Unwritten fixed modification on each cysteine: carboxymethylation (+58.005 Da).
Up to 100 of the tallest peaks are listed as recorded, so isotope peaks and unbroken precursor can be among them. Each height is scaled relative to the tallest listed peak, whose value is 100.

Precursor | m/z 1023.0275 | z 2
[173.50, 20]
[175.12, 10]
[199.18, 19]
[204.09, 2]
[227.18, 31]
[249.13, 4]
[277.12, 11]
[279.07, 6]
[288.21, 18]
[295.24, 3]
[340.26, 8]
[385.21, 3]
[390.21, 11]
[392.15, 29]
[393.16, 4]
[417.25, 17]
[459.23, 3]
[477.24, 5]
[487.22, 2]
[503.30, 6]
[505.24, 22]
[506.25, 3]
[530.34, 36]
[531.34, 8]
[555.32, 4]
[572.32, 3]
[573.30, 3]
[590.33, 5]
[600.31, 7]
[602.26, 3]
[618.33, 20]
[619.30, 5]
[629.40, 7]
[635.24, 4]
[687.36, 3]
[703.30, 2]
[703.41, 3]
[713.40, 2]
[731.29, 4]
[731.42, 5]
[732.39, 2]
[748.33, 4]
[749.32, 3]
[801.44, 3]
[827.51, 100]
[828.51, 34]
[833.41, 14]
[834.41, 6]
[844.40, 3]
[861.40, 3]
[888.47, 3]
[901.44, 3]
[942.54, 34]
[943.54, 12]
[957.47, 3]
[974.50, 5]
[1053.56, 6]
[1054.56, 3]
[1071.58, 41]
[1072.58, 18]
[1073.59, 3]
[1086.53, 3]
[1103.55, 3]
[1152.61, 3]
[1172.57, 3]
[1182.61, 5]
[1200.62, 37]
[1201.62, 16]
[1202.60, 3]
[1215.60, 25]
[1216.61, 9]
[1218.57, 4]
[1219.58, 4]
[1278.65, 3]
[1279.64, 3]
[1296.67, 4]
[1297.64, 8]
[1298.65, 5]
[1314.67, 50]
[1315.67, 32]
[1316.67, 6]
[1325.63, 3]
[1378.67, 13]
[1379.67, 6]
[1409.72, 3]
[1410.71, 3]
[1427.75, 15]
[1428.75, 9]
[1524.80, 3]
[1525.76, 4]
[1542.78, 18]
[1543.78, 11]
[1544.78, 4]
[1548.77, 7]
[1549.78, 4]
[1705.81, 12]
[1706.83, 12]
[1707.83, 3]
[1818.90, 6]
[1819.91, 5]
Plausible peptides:
1) ILLM[+31.9898]DLNEEDPTVLELR - highly likely
Modifications: dioxidation on M4
Calculated monoisotopic mass: 2044.0398 Da
Precursor mass error: +0.3 ppm
Share of listed intensity explained: 78%
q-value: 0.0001
Peak identities:
- y1, 175.12
- a2, 199.18
- b2, 227.18
- int. LM[+31.9898]-CO, 249.13
- int. LM[+31.9898], 277.12
- int. M[+31.9898]D, 279.07
- y2, 288.21
- b3, 340.26
- int. LLM[+31.9898], 390.21
- int. LM[+31.9898]D, 392.15
- int. LM[+31.9898]D M+1, 393.16
- y3, 417.25
- b4, 503.30
- int. LLM[+31.9898]D, 505.24
- y4, 530.34
- y4 M+1, 531.34
- a5, 590.33
- b5-H2O, 600.31
- b5, 618.33
- y5, 629.40
- b6-H2O, 713.40
- y7, 827.51
- y7 M+1, 828.51
- y14-H2O^2+, 844.40
- y15-NH3^2+, 901.44
- y8, 942.54
- y8 M+1, 943.54
- b8-NH3, 957.47
- b8, 974.50
- y9-H2O, 1053.56
- y9, 1071.58
- y9 M+1, 1072.58
- y9 M+2, 1073.59
- b9, 1103.55
- y10-H2O, 1182.61
- y10, 1200.62
- y10 M+1, 1201.62
- b10, 1218.57
- y11-NH3, 1297.64
- y11-NH3 M+1, 1298.65
- y11, 1314.67
- y11 M+1, 1315.67
- y11 M+2, 1316.67
- y12, 1427.75
- y12 M+1, 1428.75
- y13-NH3, 1525.76
- y13, 1542.78
- y13 M+1, 1543.78
- y13 M+2, 1544.78
- y14, 1705.81
- y14 M+1, 1706.83
- y14 M+2, 1707.83
- y15, 1818.90
- y15 M+1, 1819.91

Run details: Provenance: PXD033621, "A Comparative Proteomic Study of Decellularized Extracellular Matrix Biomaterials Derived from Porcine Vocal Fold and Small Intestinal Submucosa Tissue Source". Sample origin: Sus scrofa. Proteolytic enzyme: trypsin. The peptides were measured on Orbitrap Fusion.